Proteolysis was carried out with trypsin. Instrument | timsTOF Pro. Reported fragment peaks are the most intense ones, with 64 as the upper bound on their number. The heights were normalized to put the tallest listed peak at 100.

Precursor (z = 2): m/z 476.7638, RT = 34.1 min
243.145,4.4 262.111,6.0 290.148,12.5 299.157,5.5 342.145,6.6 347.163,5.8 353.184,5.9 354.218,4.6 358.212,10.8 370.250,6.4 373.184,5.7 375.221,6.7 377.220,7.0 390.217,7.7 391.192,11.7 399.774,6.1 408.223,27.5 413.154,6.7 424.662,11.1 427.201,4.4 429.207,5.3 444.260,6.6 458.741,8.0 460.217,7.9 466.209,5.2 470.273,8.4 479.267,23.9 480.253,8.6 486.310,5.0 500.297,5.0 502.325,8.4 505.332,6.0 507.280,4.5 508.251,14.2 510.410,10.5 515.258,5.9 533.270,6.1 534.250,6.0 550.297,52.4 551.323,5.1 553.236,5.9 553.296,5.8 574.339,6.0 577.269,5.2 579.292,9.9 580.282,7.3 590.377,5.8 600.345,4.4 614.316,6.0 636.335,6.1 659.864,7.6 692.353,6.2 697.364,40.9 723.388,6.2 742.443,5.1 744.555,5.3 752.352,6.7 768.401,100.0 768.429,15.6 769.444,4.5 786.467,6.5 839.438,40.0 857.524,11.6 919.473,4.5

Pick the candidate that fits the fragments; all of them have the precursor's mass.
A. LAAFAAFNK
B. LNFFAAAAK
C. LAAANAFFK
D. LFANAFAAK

A

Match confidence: 0.99
Ion assignments:
408.223 → y3
550.297 → y5
697.364 → y6
768.401 → y7
839.438 → y8
243.145 → y2-H2O
391.192 → y3-NH3
533.270 → y5-NH3
290.148 → int(AAF)